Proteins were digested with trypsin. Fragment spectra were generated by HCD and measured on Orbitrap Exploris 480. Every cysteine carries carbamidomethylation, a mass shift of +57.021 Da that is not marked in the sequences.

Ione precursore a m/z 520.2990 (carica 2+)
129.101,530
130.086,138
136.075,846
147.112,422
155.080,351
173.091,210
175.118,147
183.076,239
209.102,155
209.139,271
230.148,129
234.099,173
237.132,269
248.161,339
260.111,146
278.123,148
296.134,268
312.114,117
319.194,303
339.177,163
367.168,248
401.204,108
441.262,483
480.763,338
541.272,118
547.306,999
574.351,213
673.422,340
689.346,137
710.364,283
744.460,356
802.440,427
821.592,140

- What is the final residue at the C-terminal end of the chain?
  The residue is lysine (K).

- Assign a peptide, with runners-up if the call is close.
  GTHAVVGVATK
Reliability: confident, 99%

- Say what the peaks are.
  129.10 y1-H2O, 130.09 y1-NH3, 147.11 y1, 155.08 internal AT-H2O, 173.09 internal AT, 209.10 internal HA, 230.15 y2-H2O, 248.16 y2, 278.12 b3-H2O, 296.13 b3, 319.19 y3, 339.18 a4, 367.17 b4, 441.26 y9++, 574.35 y6, 673.42 y7, 744.46 y8

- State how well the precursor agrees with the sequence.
  Error +1.2 ppm vs. calculated m/z 520.2984.

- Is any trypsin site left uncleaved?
  The peptide contains none.

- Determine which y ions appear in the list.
  y1, y2, y3, y6, y7, y8 and y9.